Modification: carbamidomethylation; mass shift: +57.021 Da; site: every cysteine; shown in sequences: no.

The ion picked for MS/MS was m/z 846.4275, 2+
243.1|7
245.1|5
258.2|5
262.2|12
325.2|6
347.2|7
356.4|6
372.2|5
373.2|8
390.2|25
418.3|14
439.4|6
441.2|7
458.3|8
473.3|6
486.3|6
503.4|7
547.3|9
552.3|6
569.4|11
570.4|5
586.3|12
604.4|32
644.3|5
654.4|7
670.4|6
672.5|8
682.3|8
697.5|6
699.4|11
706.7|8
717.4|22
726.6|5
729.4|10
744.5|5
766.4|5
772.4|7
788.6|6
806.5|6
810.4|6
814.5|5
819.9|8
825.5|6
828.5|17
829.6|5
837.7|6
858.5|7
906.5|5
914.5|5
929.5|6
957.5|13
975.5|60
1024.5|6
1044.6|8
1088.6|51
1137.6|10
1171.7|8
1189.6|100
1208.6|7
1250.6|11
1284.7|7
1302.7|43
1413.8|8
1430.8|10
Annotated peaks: 347.2 is y3, 418.3 is y4, 547.3 is y5, 975.5 is y9, 1088.6 is y10, 1189.6 is y11, 1302.7 is y12, 1430.8 is y13, 262.2 is b2, 390.2 is b3, 503.4 is b4, 258.2 is y2-18, 1171.7 is y11-18, 1284.7 is y12-18, 1413.8 is y13-17, 245.1 is b2-17, 372.2 is b3-18, 373.2 is b3-17, 486.3 is b4-17, 586.3 is b5-18 or y6-18, 604.4 is y6 or b5, 699.4 is b6-18 or y7-18, 717.4 is b6 or y7, 828.5 is b7-18 or y8-18, 957.5 is b8-18 or y9-18
Assignment: FNQLTIEELGEAAEK - high
Modifications: none
Monoisotopic mass: 1690.8414 Da
Share of listed intensity explained: 66%
Bond coverage: 8 of 14
Order taken from the database: F1-N2, E7-G10, A13-K15

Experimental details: The study cultivates the Antarctic nanohaloarchaeon Candidatus Nanohaloarchaeum antarcticus and shows it depends on the haloarchaeal host Halorubrum lacusprofundi. Proteomics of an enrichment co-culture rich in the nanohaloarchaeon assessed its metabolic pathways and the very large SPEARE protein. Protein from one culture was separated by gel electrophoresis into molecular-weight slices, and each slice was analysed. Sample conditions: run type: fraction series; organism: Candidatus Nanohaloarchaeum antarcticus with Halorubrum lacusprofundi (enrichment co-culture); material: cells (whole cell protein extract); extract: SDS-PAGE gel slice, in-gel trypsin digest; fraction: gel slice 95-175 kDa. The proteins underwent trypsin digestion. MS instrument: Orbitrap Fusion Lumos. Fragment tolerance: 0.5 m/z.